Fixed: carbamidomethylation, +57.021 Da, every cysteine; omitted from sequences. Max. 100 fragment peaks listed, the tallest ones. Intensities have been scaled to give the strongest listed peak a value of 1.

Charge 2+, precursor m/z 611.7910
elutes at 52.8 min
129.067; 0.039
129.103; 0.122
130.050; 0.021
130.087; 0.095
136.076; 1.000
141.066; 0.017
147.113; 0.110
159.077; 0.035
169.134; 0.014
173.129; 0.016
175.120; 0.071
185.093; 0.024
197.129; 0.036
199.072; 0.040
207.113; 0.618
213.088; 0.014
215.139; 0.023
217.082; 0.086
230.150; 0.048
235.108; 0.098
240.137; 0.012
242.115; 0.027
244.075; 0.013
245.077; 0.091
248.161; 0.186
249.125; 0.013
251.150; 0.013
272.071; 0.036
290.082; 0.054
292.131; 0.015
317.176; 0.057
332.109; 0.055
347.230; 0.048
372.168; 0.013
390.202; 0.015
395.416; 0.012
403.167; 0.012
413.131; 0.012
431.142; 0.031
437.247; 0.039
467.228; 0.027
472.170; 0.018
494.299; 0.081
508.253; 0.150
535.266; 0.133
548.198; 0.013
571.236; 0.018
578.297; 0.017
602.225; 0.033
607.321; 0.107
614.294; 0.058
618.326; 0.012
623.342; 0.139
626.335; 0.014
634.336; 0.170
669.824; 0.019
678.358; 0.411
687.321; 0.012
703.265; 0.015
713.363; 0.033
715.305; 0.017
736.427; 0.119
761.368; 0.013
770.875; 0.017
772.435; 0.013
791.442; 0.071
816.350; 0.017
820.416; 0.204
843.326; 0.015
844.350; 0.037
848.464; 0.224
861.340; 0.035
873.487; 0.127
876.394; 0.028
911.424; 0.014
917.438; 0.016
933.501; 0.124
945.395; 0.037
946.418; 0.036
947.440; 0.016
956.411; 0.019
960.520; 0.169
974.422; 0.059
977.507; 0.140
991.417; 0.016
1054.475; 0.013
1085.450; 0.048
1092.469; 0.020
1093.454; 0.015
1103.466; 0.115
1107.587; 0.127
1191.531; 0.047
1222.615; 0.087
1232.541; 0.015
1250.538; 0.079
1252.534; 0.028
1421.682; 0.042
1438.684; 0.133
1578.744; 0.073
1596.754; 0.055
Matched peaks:
- 175.120: y1 +R
- 535.266: y4 +SCI
- 634.336: y5 +V
- 820.416: y6 +W
- 933.501: y7 +L
- 290.082: b2 +EC
- 403.167: b3 +L
- 272.071: b2-H2O
- 571.236: b4-H2O
Proposed sequence: ECLWVSCIR, probability 90%
Formula: C52H83N15O15S2; Calculated monoisotopic mass: 1221.5634 Da; Precursor neutral mass: 1221.567 Da; Residues whose order the peaks leave open: E1-C2, S6-I8
Probable second peptide in the scan: AYGTTDDFSHIEFVTK [z=3] - y1 147.113, b2 235.108, y2 248.161, b3 292.131, y3 347.230, y4 494.299, y5 623.342, y6 736.427, y7 873.487, y8 960.520, y9 1107.587, y10 1222.615, y12 1438.684, y14 1596.754

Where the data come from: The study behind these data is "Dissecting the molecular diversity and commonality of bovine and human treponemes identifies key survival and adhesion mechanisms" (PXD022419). Protease: trypsin. The data come from Q Exactive.